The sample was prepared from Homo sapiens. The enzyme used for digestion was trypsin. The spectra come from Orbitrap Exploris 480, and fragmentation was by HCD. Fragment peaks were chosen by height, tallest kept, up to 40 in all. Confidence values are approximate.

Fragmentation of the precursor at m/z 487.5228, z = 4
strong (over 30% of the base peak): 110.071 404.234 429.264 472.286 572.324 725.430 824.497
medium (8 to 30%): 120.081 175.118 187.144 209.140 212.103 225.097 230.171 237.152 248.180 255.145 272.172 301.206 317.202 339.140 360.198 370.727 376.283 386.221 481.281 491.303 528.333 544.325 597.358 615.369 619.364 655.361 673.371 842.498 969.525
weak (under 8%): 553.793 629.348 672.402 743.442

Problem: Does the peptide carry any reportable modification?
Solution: Yes, record a TMT 6/10/11-plex tag on the N-terminus and a TMT 6/10/11-plex tag on K13.

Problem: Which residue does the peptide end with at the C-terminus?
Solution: K, that is, lysine.

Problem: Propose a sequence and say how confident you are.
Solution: (tmt)-AQVSVQPNFQQDK(tmt)
Match probability: 99%
Runners-up: none

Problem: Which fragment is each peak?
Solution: 120.081 -> F immonium; 230.171 -> whole tag; 237.152 -> y2-H2O++; 301.206 -> b1; 429.264 -> b2; 491.303 -> y2; 528.333 -> b3; 597.358 -> b4-H2O; 615.369 -> b4; 619.364 -> y3; 824.497 -> b6-H2O; 842.498 -> b6

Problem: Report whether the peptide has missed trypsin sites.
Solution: No site was missed.

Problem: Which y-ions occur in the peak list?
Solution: y2 and y3.

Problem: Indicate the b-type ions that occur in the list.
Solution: b1, b2, b3, b4 and b6.

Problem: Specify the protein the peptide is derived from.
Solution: Prostaglandin-H2 D-isomerase (PTGDS, P41222), residues 26 to 38.